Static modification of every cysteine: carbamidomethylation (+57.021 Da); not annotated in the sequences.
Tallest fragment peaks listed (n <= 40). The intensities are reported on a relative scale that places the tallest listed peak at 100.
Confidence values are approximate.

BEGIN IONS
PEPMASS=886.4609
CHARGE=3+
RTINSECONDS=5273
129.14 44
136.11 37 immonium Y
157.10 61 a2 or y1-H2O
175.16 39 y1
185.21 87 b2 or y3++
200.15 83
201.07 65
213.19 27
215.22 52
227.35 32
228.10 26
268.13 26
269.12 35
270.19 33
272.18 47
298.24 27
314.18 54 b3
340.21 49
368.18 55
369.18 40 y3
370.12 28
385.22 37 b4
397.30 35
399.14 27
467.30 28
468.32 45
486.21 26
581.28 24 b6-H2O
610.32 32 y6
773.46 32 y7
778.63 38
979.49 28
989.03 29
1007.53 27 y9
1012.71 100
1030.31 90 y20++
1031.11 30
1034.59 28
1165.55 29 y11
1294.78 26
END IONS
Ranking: {"LAEALTPGNVVLADQGTSFYGLAGHR": "90%"}
Modifications: none | Calculated monoisotopic mass: 2656.3609 Da | Precursor mass error: -0.0 ppm | Bonds covered: 9 of 25 | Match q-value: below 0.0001 | Protein: Alpha-keto-acid decarboxylase (kdc, A0R480) | Species: Mycolicibacterium smegmatis | Precursor neutral mass: 2656.361 Da

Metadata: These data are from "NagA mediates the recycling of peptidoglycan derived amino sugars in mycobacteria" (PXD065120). The sample derives from Mycolicibacterium smegmatis. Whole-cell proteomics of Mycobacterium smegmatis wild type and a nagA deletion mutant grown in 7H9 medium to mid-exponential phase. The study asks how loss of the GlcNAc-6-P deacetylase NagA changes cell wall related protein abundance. Experimental condition: material: whole cells; medium: Middlebrook 7H9; time: mid-exponential phase (OD600 0.8); genotype: nagA deletion mutant. Proteolytic enzyme: trypsin. Data were collected on Orbitrap Fusion. Fragment masses are of low resolution, good to about 0.5 m/z.